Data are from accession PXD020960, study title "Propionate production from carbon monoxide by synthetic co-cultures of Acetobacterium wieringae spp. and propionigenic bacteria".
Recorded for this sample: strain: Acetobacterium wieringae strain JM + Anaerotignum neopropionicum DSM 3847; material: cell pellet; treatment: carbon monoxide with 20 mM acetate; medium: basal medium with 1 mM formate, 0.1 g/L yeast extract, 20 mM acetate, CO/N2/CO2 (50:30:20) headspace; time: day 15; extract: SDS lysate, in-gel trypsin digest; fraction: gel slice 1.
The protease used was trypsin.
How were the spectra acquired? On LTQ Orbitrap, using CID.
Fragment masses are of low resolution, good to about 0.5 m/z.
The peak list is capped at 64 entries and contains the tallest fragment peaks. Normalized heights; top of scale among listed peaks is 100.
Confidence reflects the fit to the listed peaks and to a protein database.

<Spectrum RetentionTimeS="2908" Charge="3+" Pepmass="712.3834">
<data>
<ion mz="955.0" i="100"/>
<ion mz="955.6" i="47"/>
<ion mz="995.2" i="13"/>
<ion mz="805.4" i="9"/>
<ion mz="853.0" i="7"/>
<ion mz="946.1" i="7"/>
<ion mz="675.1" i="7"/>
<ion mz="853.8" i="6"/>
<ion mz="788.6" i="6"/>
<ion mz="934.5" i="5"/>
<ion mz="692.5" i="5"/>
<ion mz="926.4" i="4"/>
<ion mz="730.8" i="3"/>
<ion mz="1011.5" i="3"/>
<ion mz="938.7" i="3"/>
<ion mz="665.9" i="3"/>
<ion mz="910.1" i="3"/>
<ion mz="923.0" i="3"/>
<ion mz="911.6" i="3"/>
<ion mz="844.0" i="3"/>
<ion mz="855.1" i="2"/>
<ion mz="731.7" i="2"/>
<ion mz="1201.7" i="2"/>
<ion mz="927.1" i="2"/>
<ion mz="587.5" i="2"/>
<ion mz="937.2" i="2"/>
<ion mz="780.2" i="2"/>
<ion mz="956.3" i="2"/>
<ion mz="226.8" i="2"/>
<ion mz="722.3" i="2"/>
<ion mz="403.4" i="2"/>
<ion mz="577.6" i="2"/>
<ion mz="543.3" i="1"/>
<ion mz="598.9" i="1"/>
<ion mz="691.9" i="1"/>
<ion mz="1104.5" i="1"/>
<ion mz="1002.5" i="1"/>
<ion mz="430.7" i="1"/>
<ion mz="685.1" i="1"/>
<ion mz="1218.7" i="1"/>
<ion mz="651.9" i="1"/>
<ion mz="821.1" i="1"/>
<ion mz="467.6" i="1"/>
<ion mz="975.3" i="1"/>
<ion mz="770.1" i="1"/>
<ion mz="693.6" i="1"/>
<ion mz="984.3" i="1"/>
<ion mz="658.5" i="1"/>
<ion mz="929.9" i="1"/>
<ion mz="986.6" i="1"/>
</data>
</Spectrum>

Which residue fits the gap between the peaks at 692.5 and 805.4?
The gap is 112.9, which matches leucine or isoleucine (L/I), residue mass 113.1.

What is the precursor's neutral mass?
It comes to 2134.128 Da, via (m/z − 1.00728) × 3.

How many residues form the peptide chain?
A total of 19 residues.

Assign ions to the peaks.
- 692.5: y6
- 693.6: y6 isotope
- 730.8: y13²⁺
- 805.4: y7
- 844.0: y15-H2O²⁺
- 853.0: y15²⁺
- 910.1: b16²⁺
- 926.4: y16²⁺
- 934.5: y8
- 938.7: b17²⁺
- 946.1: y17-H2O²⁺
- 955.0: y17²⁺
- 995.2: b18²⁺
- 1011.5: y18²⁺
- 1201.7: b11

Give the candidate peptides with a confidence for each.
  IIGFEDIKDGLELDM(ox)IGLK	99%